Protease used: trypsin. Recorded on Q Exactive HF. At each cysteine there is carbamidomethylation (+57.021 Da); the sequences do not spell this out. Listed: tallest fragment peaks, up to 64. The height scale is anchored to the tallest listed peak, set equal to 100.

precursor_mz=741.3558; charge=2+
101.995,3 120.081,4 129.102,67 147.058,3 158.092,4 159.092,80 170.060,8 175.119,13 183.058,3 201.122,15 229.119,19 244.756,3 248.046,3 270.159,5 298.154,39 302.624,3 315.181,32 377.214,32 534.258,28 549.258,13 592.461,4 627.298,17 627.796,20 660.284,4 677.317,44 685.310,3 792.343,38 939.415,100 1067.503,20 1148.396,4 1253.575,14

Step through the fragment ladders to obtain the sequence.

The precursor ion (m/z 741.3558, charge 2+) has a neutral mass of 1480.697 Da.

Here is the y series, read from the C-terminus and starting from water plus a proton (19.018):
y1 175.119: +156.101 = R
y3 377.214: +202.095 = a mass that would fit A + M, or T + T
y5 549.258: +172.044 = a mass that would fit D + G
y6 677.317: +128.059 = Q
y7 792.343: +115.026 = D
y8 939.415: +147.072 = F
y9 1067.503: +128.088 = K
y10 1253.575: +186.072 = W
Remainder from the last y ion to MH+: 228.13 = a mass that would fit D + L/I, or E + V

What the steps support is <228.13>WKFDQ<172.044><202.095>R; they leave the rest open.

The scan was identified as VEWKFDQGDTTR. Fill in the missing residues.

228.13: VE, 228.111 by calculation
172.044: GD, 172.048 by calculation
202.095: TT, 202.095 by calculation
Its calculated mass is 1480.695 Da, and the precursor gives 1480.697.

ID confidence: secure
Assignments: 939.42 (y(8)), 159.09 (immonium W), 677.32 (y(6)), 792.34 (y(7)), 377.21 (y(3)), 315.18 (internal-WK), 534.26 (y(9) 2+), 1067.50 (y(9)), 627.80 (y(10) 2+ isotope), 229.12 (b(2)), 627.30 (y(10) 2+), 201.12 (a(2)), 1253.58 (y(10)), 549.26 (y(5)), 175.12 (y(1)), 660.28 (y(6)-NH3), 158.09 (y(1)-NH3), 120.08 (immonium F)